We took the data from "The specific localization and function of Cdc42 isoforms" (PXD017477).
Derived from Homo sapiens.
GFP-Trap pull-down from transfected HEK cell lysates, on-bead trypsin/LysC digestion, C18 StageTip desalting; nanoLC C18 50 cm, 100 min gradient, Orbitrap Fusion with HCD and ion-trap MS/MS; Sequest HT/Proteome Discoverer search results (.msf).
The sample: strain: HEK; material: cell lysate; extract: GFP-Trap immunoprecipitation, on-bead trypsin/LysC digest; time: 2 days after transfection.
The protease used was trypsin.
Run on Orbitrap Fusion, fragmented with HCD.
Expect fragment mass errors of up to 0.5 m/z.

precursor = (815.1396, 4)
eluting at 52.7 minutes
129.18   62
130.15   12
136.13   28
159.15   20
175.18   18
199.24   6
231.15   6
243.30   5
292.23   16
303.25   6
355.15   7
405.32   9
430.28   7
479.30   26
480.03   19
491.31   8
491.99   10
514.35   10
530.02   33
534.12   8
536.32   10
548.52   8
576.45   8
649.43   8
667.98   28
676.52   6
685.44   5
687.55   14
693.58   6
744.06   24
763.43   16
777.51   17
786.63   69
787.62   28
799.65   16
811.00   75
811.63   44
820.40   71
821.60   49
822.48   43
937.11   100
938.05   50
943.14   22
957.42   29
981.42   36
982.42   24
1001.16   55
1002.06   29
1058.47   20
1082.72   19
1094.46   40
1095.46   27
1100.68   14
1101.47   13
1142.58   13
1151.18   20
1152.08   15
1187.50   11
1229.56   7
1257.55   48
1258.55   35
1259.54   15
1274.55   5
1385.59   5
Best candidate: YRQQFEELYKTEAPTWETHGNLMTER
Conf.: high, 99%
Mods: none; Explained intensity: 63%; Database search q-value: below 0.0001; Species: Homo sapiens; Measured neutral mass: 3256.529 Da
Fragment assignments:
* 136.13 = Y immonium
* 159.15 = W immonium
* 175.18 = y1
* 292.23 = a2
* 303.25 = b2-NH3
* 405.32 = y3
* 430.28 = b3-H2O
* 479.30 = y8++
* 491.31 = b7++
* 530.02 = y9++
* 536.32 = y4
* 548.52 = y14+++
* 649.43 = y5
* 667.98 = y17+++
* 687.55 = y11++
* 693.58 = b10++
* 744.06 = b11++
* 763.43 = y6
* 777.51 = y13-H2O++
* 786.63 = y13++
* 820.40 = y7
* 937.11 = y16++
* 943.14 = b15++
* 957.42 = y8
* 981.42 = b7
* 982.42 = b7 isotope
* 1001.16 = y17++
* 1058.47 = y9
* 1082.72 = y18++
* 1094.46 = b8
* 1095.46 = b8 isotope
* 1100.68 = b17++
* 1151.18 = b18++
* 1187.50 = y10
* 1229.56 = a9
* 1257.55 = b9
* 1258.55 = b9 isotope
* 1385.59 = b10